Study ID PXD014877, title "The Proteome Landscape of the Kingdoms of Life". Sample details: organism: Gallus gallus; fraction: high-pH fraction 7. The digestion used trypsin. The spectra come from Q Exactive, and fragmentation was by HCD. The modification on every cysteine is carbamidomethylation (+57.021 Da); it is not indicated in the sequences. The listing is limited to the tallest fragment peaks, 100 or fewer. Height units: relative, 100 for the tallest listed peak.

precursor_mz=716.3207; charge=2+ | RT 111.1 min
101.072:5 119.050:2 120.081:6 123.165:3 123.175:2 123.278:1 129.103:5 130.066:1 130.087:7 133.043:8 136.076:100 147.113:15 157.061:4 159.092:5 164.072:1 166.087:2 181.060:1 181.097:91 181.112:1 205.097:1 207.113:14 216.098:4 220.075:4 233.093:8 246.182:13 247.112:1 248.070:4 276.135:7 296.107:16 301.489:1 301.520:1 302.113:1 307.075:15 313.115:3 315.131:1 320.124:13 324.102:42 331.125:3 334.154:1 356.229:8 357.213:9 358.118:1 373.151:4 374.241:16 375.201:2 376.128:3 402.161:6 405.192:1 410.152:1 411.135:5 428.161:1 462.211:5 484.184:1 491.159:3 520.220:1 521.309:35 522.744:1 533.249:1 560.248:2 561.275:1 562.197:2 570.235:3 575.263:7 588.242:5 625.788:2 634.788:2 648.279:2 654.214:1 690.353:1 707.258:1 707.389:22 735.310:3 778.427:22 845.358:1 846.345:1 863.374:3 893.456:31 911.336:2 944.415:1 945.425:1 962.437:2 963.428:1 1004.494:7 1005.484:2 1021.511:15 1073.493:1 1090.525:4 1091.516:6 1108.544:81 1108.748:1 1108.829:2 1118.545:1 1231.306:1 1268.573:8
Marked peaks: 101.072 Q immonium, 120.081 F immonium, 129.103 y1-H2O, 130.087 y1-NH3, 133.043 C(cam) immonium, 136.076 Y immonium, 147.113 y1, 159.092 W immonium, 216.098 SQ internal, 220.075 CS-CO internal, 246.182 y2, 248.070 CS internal, 276.135 FQ internal, 296.107 a2, 313.115 SQD-H2O internal, 315.131 QDA internal, 324.102 b2, 331.125 SQD internal, 334.154 WF internal, 356.229 y3-H2O, 357.213 y3-NH3, 358.118 CSQ-H2O internal, 373.151 DAW internal, 374.241 y3, 375.201 FQV internal, 376.128 CSQ internal, 402.161 SQDA internal, 405.192 AWF internal, 411.135 b3, 462.211 WFQ internal, 491.159 CSQD internal, 520.220 DAWF internal, 521.309 y4, 533.249 AWFQ internal, 625.788 y10-H2O++, 634.788 y10++, 654.214 b5, 707.389 y5, 778.427 y6, 893.456 y7, 911.336 b7, 1004.494 y8-NH3, 1021.511 y8, 1090.525 y9-H2O, 1091.516 y9-NH3, 1108.544 y9, 1268.573 y10
Rank 1: YCSQDAWFQVK
Chance of being right: 99%
Modifications: only the fixed ones | Molecular formula: C65H90N16O19S | Mass error: -1.4 ppm | Share of listed intensity explained: 72% | Bonds covered: 10 of 10 | Precursor neutral mass: 1430.627 Da | Stretches of unproven order: none